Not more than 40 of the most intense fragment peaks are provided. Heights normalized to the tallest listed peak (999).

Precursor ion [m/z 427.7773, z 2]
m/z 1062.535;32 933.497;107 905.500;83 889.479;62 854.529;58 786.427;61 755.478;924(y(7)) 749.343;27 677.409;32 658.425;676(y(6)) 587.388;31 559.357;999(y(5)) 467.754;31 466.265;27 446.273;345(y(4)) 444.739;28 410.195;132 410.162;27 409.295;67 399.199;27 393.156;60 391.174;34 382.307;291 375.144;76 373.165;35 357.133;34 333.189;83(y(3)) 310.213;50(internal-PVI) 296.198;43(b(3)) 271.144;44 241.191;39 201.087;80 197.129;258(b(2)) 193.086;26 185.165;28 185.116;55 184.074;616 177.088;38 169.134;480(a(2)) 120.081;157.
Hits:
* VPVIISRA (0.99)
Modifications: none
Calculated monoisotopic mass: 853.5385 Da
Intensity explained: 61%
Bonds covered: 5 of 7
Source protein: Dr1-associated corepressor (DRAP1, Q14919)
Precursor neutral mass: 853.540 Da

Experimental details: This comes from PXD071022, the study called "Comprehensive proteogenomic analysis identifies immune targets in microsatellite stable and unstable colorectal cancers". Sample species: Homo sapiens. Frozen tumour tissue was homogenised and lysed in CHAPS. MHC I complexes were immunoprecipitated with W6/32, eluted with acid and peptides desalted on C18 stage tips. Runs used a nanoLC Aurora 25 cm C18 column with a 106 min gradient on an Orbitrap Ascend in DDA mode. The sample: material: primary tumor tissue (large intestine); clinical group: mucinous adenocarcinoma; extract: HLA class I peptides (W6/32 immunoprecipitation). Peptides analyzed as is, no protease digest. Acquisition was done on Orbitrap Ascend.